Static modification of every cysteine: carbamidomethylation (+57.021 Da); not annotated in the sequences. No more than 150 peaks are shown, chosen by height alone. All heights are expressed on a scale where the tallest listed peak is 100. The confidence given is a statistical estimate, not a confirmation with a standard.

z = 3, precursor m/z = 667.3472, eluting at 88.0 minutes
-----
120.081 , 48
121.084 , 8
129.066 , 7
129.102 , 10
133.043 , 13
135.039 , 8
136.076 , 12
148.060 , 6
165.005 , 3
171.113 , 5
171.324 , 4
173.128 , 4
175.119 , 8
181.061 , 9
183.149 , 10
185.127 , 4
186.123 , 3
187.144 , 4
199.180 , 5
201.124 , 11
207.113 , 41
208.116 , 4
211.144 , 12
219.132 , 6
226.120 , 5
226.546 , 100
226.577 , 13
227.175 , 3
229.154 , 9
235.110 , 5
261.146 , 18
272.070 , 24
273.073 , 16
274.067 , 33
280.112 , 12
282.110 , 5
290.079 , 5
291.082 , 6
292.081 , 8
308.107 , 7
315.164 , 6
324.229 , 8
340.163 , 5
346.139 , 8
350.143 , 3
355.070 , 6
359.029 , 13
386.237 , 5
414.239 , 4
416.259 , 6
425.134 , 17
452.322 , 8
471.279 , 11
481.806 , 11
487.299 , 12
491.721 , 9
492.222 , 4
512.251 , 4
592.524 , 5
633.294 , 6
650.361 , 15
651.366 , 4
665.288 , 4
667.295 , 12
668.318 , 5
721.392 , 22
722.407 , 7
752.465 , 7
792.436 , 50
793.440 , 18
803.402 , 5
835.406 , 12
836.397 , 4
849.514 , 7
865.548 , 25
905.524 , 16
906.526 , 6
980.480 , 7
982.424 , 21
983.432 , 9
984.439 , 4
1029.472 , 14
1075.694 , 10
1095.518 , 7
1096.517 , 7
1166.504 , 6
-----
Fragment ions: 175.12 (y1+), 416.26 (y4+), 487.30 (y5+), 650.36 (y6+), 721.39 (y7+), 792.44 (y8+), 905.52 (y9+), 350.14 (b3+), 835.41 (b8+), 982.42 (b9+), 491.72 (b9++), 1095.52 (b10+), 136.08 (immonium Y), 492.22 (b9++ iso1), 651.37 (y6+ iso1), 793.44 (y8+ iso1), 906.53 (y9+ iso1), 983.43 (b9+ iso1), 984.44 (b9+ iso2), 1096.52 (b10+ iso1)
Matches:
1. DPHSVLEGM[Oxidation]IIAAYAIGAR, very high, 98%
PTMs: oxidation on M9; Formula: C88H142N24O27S; Calculated mass: 1999.0197 Da; Error: +0.0 ppm; Matched intensity: 25%; Backbone bonds with an ion: 10 of 18; Residues whose order the peaks leave open: D1-H3, S4-G8, I16-A18

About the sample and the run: The biological source of the sample is Fervidobacterium changbaicum. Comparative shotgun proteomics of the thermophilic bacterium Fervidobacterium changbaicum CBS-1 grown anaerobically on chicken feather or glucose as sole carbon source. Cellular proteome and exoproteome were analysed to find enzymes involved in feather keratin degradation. Conditions of this sample: strain: CBS-1; genome: CP026721. The enzyme used for digestion was trypsin. The data come from Orbitrap Exploris 480.